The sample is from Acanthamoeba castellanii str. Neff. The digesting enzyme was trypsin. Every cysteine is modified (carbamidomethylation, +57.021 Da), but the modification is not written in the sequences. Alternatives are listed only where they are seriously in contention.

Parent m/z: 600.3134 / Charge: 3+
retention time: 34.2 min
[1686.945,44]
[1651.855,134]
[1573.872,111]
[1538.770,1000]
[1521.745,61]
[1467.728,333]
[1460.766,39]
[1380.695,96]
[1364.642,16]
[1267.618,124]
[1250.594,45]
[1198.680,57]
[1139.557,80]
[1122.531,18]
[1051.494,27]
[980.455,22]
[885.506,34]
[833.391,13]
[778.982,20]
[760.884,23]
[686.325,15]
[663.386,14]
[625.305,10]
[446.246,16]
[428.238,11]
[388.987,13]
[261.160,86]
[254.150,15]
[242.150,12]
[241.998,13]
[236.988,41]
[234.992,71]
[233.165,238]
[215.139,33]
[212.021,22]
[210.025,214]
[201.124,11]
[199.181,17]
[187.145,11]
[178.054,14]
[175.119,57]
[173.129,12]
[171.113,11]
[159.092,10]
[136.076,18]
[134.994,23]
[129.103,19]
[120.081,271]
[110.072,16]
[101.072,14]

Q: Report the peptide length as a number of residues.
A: 16 residues.

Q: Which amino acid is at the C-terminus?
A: That is arginine (R).

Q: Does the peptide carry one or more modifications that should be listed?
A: Nope.

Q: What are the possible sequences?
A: FLASLQAAFFAADRDR, 99%

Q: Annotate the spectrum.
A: Q immonium = 101.072, F immonium = 120.081, SL-CO internal = 173.129, y1 = 175.119, SL internal = 201.124, a2 = 233.165, LQ internal = 242.150, b2 = 261.160, y3-H2O = 428.238, y3 = 446.246, y11-H2O 2+ = 625.305, y6-NH3 = 686.325, y14-H2O 2+ = 760.884, y7-NH3 = 833.391, y8-NH3 = 980.455, y9-NH3 = 1051.494, y10-NH3 = 1122.531, y10 = 1139.557, y11-NH3 = 1250.594, y11 = 1267.618, y12 = 1380.695, y13 = 1467.728, y14-NH3 = 1521.745, y14 = 1538.770, y15 = 1651.855

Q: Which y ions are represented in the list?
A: y1, y3, y10, y11, y12, y13, y14 and y15.

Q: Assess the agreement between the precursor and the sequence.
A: The deviation from the calculated m/z of 600.3127 is +1.2 ppm.